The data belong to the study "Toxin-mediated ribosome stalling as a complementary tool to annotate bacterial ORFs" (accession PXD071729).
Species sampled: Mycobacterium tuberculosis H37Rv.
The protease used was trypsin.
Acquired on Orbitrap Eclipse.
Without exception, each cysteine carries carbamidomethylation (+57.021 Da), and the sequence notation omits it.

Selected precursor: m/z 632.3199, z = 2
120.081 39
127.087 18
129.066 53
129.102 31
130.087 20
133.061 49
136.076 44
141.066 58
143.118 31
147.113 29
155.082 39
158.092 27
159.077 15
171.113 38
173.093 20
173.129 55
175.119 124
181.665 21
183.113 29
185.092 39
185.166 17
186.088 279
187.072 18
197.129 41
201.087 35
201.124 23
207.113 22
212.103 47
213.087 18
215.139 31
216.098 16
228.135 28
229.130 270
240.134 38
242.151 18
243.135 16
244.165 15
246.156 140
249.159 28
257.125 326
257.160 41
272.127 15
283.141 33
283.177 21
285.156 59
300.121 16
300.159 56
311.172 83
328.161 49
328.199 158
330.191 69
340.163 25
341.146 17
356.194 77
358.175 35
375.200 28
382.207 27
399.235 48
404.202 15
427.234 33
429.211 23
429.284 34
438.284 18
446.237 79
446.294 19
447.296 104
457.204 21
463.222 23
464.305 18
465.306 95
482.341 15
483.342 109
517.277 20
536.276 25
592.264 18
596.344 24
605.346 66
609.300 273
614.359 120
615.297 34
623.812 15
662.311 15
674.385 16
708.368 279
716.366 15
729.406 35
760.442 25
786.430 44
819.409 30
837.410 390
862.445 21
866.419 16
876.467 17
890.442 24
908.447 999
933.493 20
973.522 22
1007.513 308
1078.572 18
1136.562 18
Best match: AGGAVAEVYAEAR
ID confidence: confident
Other candidates: none
Modifications: none; Formula: C54H86N16O19; Monoisotopic mass: 1262.6255 Da; Matched intensity: 66%; Bonds covered: 11 of 12; Species: Mycobacterium tuberculosis
Peak assignments:
y8+: 908.447
y7+: 837.410
b4+: 257.125
y9+: 1007.513
b3+: 186.088
y6+: 708.368
y5+: 609.300
y2-NH3+: 229.130
a5+: 328.199
y2+: 246.156
y1+: 175.119
y4+: 446.237
b5+: 356.194
int(GGAV): 285.156
b2+: 129.066
a6+: 399.235
imm Y: 136.076
int(AV): 171.113
y3-NH3+: 358.175
int(AE): 201.087
b6+: 427.234
int(AV-CO): 143.118
y7-H2O+: 819.409
y3+: 375.200
int(GAV): 228.135
a3+: 158.092
y8-H2O+: 890.442
y4-NH3+: 429.211
int(AEVY): 463.222
int(AE-CO): 173.093
int(AVA): 242.151
prec-NH3++: 623.812
int(AEA): 272.127